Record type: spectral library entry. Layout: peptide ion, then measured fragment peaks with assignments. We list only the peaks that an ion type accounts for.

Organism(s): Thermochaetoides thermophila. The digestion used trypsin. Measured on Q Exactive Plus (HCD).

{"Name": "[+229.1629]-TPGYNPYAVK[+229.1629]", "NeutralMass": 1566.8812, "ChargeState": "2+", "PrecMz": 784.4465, "mz_values": [136.075, 230.170, 303.222, 331.217, 376.274, 432.187, 475.343, 485.292, 546.380, 619.341, 620.358, 648.353, 709.445, 734.403, 762.389, 775.442, 775.940, 806.496, 920.539, 1022.511, 1093.547, 1140.628, 1192.617, 1237.676], "intensity_values": [11, 79, 38, 93, 58, 21, 30, 10, 29, 17, 11, 13, 10, 11, 42, 15, 24, 100, 29, 14, 17, 8, 15, 94], "label": ["imm. Y", "whole tag", "a1", "b1", "y1", "PGYN internal", "y2", "b3", "y3", "y9^2", "a4", "b4", "y4", "a5", "b5", "precursor-H2O^2", "precursor-H2O^2+i", "y5", "y6", "b7", "b8", "y8", "b9", "y9"]}
Est. probability: 99%

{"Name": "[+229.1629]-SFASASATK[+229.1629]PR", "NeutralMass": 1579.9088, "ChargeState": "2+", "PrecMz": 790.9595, "mz_values": [175.118, 230.169, 272.171, 289.207, 317.201, 436.275, 464.269, 507.311, 535.307, 622.336, 655.378, 693.376, 781.954, 782.449, 888.543, 959.578, 1046.615, 1117.651, 1264.718, 1309.742], "intensity_values": [6, 41, 12, 7, 22, 7, 15, 7, 18, 13, 13, 11, 40, 100, 15, 13, 27, 26, 24, 6], "label": ["y1", "whole tag", "y2", "a1", "b1", "a2", "b2", "a3", "b3", "b4", "b9^2", "b5", "precursor-H2O^2", "precursor-NH3^2", "y6", "y7", "y8", "y9", "y10", "b9"]}
Est. probability: 99%

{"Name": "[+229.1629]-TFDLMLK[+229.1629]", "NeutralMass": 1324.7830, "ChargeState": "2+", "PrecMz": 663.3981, "mz_values": [120.080, 230.170, 331.217, 376.275, 478.286, 489.359, 593.312, 620.400, 654.394, 706.396, 733.483, 837.437, 848.510, 950.520, 995.579], "intensity_values": [12, 85, 26, 82, 12, 35, 100, 31, 17, 33, 71, 43, 20, 26, 28], "label": ["imm. F", "whole tag", "b1", "y1", "b2", "y2", "b3", "y3", "precursor-H2O^2", "b4", "y4", "b5", "y5", "b6", "y6"]}
Est. probability: 99%